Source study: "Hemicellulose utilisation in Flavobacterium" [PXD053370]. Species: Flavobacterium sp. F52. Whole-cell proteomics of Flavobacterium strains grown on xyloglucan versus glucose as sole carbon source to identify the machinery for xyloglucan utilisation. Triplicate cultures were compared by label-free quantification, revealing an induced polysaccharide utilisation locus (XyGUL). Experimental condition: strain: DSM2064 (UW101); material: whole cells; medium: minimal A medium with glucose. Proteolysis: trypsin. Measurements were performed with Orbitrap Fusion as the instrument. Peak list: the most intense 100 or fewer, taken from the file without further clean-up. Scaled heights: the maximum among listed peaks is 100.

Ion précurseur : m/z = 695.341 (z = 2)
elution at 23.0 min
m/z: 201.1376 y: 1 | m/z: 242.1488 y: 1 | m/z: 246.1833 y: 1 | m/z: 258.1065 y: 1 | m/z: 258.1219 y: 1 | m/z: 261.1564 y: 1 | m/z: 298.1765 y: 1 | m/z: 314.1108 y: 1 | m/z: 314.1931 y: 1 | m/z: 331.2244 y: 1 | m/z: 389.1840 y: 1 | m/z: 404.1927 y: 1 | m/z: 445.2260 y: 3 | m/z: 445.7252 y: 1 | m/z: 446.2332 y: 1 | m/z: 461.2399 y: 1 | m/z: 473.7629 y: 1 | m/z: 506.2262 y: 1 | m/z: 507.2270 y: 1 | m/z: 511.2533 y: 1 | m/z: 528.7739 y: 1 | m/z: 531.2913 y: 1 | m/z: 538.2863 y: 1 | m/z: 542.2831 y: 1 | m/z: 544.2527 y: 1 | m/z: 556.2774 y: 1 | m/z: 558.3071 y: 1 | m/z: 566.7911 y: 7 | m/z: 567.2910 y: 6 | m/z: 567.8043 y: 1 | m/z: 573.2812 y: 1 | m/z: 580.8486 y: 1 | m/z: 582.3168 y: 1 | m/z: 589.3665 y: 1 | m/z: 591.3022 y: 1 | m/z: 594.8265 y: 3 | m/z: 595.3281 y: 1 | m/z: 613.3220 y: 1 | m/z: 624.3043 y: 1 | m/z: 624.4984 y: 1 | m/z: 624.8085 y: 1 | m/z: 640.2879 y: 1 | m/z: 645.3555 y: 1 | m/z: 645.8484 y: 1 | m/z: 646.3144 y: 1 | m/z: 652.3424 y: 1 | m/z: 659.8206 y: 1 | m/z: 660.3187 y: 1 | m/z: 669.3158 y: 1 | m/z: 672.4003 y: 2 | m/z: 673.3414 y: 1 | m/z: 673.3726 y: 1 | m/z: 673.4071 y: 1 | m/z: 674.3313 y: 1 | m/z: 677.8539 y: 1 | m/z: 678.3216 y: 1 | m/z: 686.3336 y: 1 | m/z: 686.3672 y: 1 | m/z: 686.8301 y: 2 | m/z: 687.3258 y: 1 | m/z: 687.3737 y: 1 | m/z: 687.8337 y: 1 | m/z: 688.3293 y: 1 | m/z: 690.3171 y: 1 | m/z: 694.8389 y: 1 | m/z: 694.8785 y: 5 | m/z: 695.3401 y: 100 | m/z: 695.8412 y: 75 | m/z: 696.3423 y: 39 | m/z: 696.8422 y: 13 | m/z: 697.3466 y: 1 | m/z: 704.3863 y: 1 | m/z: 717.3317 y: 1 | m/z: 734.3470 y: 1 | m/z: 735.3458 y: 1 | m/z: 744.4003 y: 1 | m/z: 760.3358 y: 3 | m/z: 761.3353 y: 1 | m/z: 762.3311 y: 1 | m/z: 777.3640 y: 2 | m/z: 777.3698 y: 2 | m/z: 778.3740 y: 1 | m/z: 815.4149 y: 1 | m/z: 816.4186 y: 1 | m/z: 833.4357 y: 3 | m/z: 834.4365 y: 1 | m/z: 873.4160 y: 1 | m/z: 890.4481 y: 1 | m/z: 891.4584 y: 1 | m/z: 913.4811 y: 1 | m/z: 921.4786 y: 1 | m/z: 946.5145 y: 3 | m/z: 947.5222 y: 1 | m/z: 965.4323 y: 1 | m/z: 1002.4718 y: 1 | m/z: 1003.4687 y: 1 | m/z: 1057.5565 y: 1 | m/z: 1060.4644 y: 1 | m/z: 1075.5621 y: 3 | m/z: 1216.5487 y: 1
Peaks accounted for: 695.34 [precursor²⁺], 695.84 [precursor²⁺ isotope], 696.34 [precursor²⁺ 2nd isotope], 696.84 [precursor²⁺ 3rd isotope], 566.79 [y9²⁺], 567.29 [y9²⁺ isotope], 760.34 [y6-NH3], 686.83 [precursor-NH3²⁺], 777.37 [y6], 687.33 [precursor-NH3²⁺ isotope], 258.11 [b3], 624.30 [y10²⁺], 873.42 [y7-NH3], 686.33 [precursor-H2O²⁺], 331.22 [y2], 761.34 [y6-NH3 isotope], 890.45 [y7], 314.19 [y2-NH3], 389.18 [y6²⁺], 624.81 [y10²⁺ isotope], 1003.47 [y8-NH3 isotope], 573.28 [y4-H2O], 660.32 [y11²⁺ isotope], 891.46 [y7 isotope], 688.33 [precursor-NH3²⁺ 3rd isotope], 687.83 [precursor-NH3²⁺ 2nd isotope], 1002.47 [y8-NH3], 591.30 [y4], 613.32 [b6], 652.34 [b7-H2O], 659.82 [y11²⁺], 778.37 [y6 isotope]
Peptide call: AADIEIGEMERR
Reliability: 0.99
PTMs: none; Chemical formula: C56H96N18O21S; Theoretical neutral mass: 1388.6718 Da; Intensity explained: 81%; Observed mass: 1388.667 Da